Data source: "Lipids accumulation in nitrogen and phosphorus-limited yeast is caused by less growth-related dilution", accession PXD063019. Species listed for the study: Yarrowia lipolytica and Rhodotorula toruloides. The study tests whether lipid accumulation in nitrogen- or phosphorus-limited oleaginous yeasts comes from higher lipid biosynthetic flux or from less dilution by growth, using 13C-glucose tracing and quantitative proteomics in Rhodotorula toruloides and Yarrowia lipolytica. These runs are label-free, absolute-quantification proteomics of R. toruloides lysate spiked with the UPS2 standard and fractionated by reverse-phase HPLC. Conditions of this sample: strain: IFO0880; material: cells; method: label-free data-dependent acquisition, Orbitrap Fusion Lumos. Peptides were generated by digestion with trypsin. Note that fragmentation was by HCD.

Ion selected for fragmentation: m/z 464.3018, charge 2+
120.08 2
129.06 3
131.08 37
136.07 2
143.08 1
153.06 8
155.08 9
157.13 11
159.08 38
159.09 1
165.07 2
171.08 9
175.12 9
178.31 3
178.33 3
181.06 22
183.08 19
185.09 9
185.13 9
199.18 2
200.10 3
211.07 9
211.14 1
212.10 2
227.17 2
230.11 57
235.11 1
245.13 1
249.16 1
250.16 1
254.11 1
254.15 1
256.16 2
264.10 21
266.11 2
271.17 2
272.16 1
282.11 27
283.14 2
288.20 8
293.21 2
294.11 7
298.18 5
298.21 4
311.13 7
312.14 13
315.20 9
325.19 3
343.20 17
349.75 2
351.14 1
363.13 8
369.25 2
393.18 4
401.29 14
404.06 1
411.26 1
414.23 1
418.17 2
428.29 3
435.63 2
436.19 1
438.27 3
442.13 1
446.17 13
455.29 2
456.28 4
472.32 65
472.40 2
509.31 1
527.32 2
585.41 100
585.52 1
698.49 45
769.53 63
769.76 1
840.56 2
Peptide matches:
#1 SAALLALIR, probability 0.75
#2 SAALLAILR, probability 0.25
The I/L forms fit the peaks equally well.
Measured neutral mass: 926.589 Da
What each peak is (best match):
* 131.08 = a2
* 143.08 = internal AA
* 157.13 = internal AL-CO
* 159.08 = b2
* 175.12 = y1
* 185.13 = internal AL
* 199.18 = internal LL-CO
* 212.10 = b3-H2O
* 227.17 = internal LL
* 230.11 = b3
* 256.16 = internal AAL
* 271.17 = y2-NH3
* 288.20 = y2
* 293.21 = y5^2
* 298.21 = internal ALL
* 315.20 = a4
* 325.19 = b4-H2O
* 343.20 = b4
* 349.75 = y6^2
* 369.25 = internal AALL
* 401.29 = y3
* 428.29 = a5
* 438.27 = b5-H2O
* 455.29 = prec-H2O^2
* 456.28 = b5
* 472.32 = y4
* 509.31 = b6-H2O
* 527.32 = b6
* 585.41 = y5
* 698.49 = y6
* 769.53 = y7
* 840.56 = y8